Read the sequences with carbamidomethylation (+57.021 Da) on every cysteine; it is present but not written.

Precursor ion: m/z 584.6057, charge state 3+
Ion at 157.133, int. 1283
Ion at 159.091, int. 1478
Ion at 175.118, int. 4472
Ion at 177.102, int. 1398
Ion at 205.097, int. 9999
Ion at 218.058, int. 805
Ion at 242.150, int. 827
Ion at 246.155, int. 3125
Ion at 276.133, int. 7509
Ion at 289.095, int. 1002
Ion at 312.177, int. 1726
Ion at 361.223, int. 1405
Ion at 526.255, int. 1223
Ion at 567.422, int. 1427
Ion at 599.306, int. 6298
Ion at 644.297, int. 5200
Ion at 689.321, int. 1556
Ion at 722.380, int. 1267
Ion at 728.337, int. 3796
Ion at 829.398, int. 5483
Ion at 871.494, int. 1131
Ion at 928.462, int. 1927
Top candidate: FGAIAGCM(+15.99)VTEGMVHR
Probability: 99%
PTMs: oxidation on M8 | Calculated mass: 1750.7953 Da | Explained intensity: 64% | Bonds covered: 7 of 15 | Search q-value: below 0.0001 | Residues whose order the peaks leave open: F1-G2, I4-M8, T10-E11, G12-V14
Annotated peaks: y1 +R 175.12; y2 +H 312.18; y5 +GMV 599.31; y7 +TE 829.40; y8 +V 928.46; b2 +FG 205.10; b3 +A 276.13; a2 177.10; int. GC 218.06; int. GAI 242.15; int. AGC 289.10

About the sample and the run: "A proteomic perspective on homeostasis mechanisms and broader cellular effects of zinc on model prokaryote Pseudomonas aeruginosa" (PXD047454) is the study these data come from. Sample origin: Pseudomonas aeruginosa PAO1. Proteomic study of how zinc availability affects Pseudomonas aeruginosa, comparing cultures grown in M9 minimal medium with or without 14.2 µM added Zn2+. Strain MPAO1 and a cntM knockout unable to make the zinc-complexing metabolite pseudopaline were used, with biological triplicates analysed by both DDA and DIA. Conditions of this sample: material: cells; medium: M9 minimal medium; time: 16 h (mid-log phase). Protease for the digest: trypsin. Tandem mass spectra were obtained on Q Exactive.